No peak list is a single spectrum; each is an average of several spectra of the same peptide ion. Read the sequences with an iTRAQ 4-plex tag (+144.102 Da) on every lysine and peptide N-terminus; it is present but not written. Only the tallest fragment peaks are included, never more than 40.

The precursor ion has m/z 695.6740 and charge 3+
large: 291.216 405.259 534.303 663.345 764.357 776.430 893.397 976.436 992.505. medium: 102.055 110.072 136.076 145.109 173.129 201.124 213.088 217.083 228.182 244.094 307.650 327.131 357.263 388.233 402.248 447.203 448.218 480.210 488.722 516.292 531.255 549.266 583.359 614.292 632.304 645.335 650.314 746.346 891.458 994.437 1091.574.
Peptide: SSETTNETVTDIEENK 99%
Chemical formula: C79[13C]6H141N21[15N]2O37
Bonds covered: 13 of 15
Source protein: Surface protein P113 (P113, Q8ILP3)
Protein positions: 871-886
Residues whose order the peaks leave open: S1-E3
Identified fragments: 291.216 y1, 405.259 y2, 534.303 y3, 663.345 y4, 776.430 y5, 891.458 y6, 992.505 y7, 1091.574 y8, 448.218 b3, 549.266 b4, 650.314 b5, 764.357 b6, 893.397 b7, 388.233 y2-NH3, 516.292 y3-H2O, 645.335 y4-H2O, 531.255 b4-H2O, 632.304 b5-H2O, 746.346 b6-H2O, 976.436 b8-H2O, 173.129 int TV-CO, 201.124 int TV, 217.083 int SE, 244.094 int NE, 102.055 imm E, 145.109 cleaved tag

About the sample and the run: Species sampled: Plasmodium falciparum. Peptides were fragmented with HCD.